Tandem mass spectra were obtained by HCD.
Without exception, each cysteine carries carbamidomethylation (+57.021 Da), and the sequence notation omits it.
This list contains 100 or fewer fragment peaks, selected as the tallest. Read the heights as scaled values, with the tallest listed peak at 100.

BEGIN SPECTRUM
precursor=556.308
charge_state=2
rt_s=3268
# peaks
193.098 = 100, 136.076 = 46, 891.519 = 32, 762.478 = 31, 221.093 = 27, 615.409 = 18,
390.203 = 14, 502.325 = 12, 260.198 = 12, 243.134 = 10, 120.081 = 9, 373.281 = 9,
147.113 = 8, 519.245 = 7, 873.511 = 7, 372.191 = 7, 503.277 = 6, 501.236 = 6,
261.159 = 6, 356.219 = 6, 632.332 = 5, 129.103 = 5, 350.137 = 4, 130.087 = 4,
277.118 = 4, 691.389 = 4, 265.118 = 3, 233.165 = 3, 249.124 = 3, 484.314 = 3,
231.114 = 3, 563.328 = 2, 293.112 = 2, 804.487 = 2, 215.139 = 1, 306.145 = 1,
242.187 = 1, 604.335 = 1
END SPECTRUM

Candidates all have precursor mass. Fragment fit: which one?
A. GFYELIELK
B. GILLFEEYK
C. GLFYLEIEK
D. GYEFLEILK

Best fit: D

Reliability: 0.99
Ions assigned: 193.10 (a2), 136.08 (immonium Y), 891.52 (y7), 762.48 (y6), 221.09 (b2), 615.41 (y5), 390.20 (int(EFL)), 502.33 (y4), 260.20 (y2), 243.13 (int(LE)), 120.08 (immonium F), 373.28 (y3), 147.11 (y1), 519.25 (int(EFLE)), 873.51 (y7-H2O), 372.19 (int(EFL-H2O)), 261.16 (int(FL)), 356.22 (int(LEI)), 129.10 (y1-H2O), 350.14 (b3), 130.09 (y1-NH3), 277.12 (int(EF)), 265.12 (int(YE-CO)), 233.17 (int(FL-CO)), 249.12 (int(EF-CO)), 484.31 (y4-H2O), 293.11 (int(YE)), 215.14 (int(LE-CO)), 242.19 (y2-H2O)